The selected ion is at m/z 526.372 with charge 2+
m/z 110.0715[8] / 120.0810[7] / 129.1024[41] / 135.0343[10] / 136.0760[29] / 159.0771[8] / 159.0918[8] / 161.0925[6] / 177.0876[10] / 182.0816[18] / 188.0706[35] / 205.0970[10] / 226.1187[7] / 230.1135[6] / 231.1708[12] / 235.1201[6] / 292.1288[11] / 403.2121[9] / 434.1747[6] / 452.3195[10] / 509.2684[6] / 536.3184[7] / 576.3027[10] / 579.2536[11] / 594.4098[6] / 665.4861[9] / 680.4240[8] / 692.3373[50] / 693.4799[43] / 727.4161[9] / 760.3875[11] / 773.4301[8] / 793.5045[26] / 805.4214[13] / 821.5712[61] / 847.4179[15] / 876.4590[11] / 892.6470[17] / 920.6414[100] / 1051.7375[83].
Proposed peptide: KRPVIVKVL (secure, 99%)
Mods: none; Formula: C50H94N14O10; Theoretical neutral mass: 1050.7277 Da; Share of listed intensity explained: 44%; Protein: Gamma-interferon-inducible protein 16 (IFI16, Q16666); Protein positions: 202-210; Measured neutral mass: 1050.729 Da
Fragment matches:
m/z 231.17: y2
m/z 594.41: b5
m/z 665.49: a6
m/z 693.48: b6
m/z 821.57: b7
m/z 892.65: a8
m/z 920.64: b8
m/z 1051.74: p

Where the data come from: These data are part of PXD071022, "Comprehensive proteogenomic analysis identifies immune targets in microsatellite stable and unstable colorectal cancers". The sample material stems from Homo sapiens. The sample: material: primary tumor tissue (colon); clinical group: colorectal adenocarcinoma; extract: HLA class I peptides (W6/32 immunoprecipitation). Enzyme: none (no digestion step). Mass spectrometer: Orbitrap Ascend.